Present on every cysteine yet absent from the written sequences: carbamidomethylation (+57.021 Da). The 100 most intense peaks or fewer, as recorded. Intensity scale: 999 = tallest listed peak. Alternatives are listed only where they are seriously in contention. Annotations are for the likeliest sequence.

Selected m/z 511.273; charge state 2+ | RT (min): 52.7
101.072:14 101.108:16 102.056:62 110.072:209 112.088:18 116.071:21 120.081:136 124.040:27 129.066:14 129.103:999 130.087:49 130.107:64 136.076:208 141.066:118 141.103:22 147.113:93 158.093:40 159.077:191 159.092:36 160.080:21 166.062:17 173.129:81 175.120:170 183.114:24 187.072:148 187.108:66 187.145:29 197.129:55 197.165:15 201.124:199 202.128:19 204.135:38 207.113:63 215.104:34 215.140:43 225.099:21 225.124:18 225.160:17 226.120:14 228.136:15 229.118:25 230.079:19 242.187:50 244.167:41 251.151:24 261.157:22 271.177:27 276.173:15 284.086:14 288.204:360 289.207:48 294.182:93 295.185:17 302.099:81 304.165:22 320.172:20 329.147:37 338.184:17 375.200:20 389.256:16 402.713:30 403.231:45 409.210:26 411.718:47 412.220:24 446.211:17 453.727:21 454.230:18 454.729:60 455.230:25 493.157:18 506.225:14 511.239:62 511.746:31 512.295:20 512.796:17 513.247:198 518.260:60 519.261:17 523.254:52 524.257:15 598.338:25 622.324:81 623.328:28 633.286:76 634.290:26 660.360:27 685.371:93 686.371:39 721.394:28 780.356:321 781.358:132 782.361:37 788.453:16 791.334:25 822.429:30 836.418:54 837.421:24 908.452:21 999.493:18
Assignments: 175.120 -> y1+ +R; 288.204 -> y2+ +L; 403.231 -> y3+ +D; 518.260 -> y4+ +D; 633.286 -> y5+ +D; 780.356 -> y6+ +F; 908.452 -> y7+ +K; 454.729 -> y7++; 242.187 -> b2+ +LK; 389.256 -> b3+ +F; 158.093 -> y1-NH3+; 271.177 -> y2-NH3+; 446.211 -> y7-NH3++; 225.160 -> b2-NH3+; 493.157 -> int FDDD; 506.225 -> int KFDD; 101.108 -> imm. K; 112.088 -> imm. R-NH3; 120.081 -> imm. F; 289.207 -> y2+ 13C; 455.230 -> y7++ 13C; 519.261 -> y4+ 13C; 634.290 -> y5+ 13C; 781.358 -> y6+ 13C; 782.361 -> y6+ 13C2
Peptide call: LKFDDDLR
Reliability: 99%
Modified residues: none; Backbone bonds with an ion: 7 of 7; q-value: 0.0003; Taxon: Candida albicans
Apparently also in the isolation window: GEDVVNDFK, charge 2, m/z 511.75; its peaks: 147.113 -> y1+; 187.072 -> b2+; 294.182 -> y2+; 302.099 -> b3+; 409.210 -> y3+; 523.254 -> y4+; 622.324 -> y5+; 721.394 -> y6+; 836.418 -> y7+

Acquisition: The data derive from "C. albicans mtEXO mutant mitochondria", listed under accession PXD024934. Sample origin: Candida albicans. Recorded for this sample: material: isolated mitochondria; extract: FASP trypsin digest. The peptides result from digestion with trypsin. Run on LTQ Orbitrap Elite, fragmented with HCD.